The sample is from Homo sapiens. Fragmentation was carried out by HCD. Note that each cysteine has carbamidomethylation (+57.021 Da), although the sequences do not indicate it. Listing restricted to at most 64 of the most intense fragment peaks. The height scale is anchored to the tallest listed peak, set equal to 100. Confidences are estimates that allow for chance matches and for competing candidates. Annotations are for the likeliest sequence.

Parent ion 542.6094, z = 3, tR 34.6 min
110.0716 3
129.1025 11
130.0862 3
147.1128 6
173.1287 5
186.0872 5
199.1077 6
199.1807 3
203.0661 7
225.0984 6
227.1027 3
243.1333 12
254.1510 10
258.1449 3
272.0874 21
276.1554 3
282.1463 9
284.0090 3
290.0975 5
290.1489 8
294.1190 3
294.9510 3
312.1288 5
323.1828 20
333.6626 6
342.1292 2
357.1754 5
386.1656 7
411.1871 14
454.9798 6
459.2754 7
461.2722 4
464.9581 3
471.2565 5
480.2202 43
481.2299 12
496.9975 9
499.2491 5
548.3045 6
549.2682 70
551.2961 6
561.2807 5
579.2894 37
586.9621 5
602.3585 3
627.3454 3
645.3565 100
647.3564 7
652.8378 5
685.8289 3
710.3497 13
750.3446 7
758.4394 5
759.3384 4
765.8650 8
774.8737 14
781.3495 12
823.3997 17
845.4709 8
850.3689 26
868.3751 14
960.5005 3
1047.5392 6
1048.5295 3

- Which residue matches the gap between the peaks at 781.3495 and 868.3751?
  Peak-to-peak difference 87.0256; matches serine (S), residue mass 87.0320.

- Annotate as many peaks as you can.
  {"147.1128": "y1 +K", "461.2722": "y4 +NSL", "548.3045": "y5 +S", "645.3565": "y6 +P", "323.1828": "y6++", "758.4394": "y7 +L", "845.4709": "y8 +S", "960.5005": "y9 +D", "1047.5392": "y10 +S", "225.0984": "b2 +HS", "312.1288": "b3 +S", "480.2202": "b5 +PA", "579.2894": "b6 +V", "290.1489": "b6++", "333.6626": "b7++ +S", "781.3495": "b8 +D", "868.3751": "b9 +S", "129.1025": "y1-H2O", "130.0862": "y1-NH3", "627.3454": "y6-H2O", "294.1190": "b3-H2O", "561.2807": "b6-H2O", "850.3689": "b9-H2O", "551.2961": "a6", "203.0661": "int(SD)", "258.1449": "int(AVS)", "272.0874": "int(SDS-H2O)", "290.0975": "int(SDS)", "386.1656": "int(PSNS)", "499.2491": "int(PSNSL)", "110.0716": "immonium H"}

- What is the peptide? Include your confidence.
  HSSPAVSDSLPSNSLK, probability 0.99

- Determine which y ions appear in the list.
  y1, y4, y5, y6, y7, y8, y9 and y10.

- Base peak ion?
  mz=645.3565; ion=y6; description=the last 6 residues (PSNSLK), charge 1+